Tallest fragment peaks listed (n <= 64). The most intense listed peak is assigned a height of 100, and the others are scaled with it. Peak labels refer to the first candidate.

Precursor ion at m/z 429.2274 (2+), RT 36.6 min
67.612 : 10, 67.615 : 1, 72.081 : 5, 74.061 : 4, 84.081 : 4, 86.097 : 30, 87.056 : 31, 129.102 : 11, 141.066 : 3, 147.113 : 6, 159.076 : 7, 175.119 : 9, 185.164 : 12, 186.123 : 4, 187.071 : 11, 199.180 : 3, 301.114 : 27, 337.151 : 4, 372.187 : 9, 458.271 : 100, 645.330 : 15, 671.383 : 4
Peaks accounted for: 175.119 y1; 458.271 y4; 671.383 y6; 187.071 b2; 301.114 b3; 159.076 a2; 72.081 immonium V; 87.056 immonium N
Peptide matches: {"ADNVPVSR": "good"}
Calculated monoisotopic mass: 856.4403 Da; Error: -0.0 ppm; Intensity explained: 62%; Bond coverage: 4 of 7; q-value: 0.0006; Protein: Beta-lactamase (ampC, Q88IX3); Taxon: Pseudomonas putida; Measured neutral mass: 856.440 Da

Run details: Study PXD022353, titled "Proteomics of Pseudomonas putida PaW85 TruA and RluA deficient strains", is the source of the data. Sample organism: Pseudomonas putida KT2440. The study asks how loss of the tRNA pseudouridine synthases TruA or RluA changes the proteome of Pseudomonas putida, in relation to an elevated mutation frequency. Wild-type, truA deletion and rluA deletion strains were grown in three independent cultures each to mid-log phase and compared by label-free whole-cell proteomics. Sample details: strain: PaW85 (KT2440 isogenic); material: whole cells; genotype: truA deletion; medium: M9 glucose + casamino acids; time: mid-log phase. The proteins underwent trypsin digestion. The mass spectrometer was LTQ Orbitrap XL.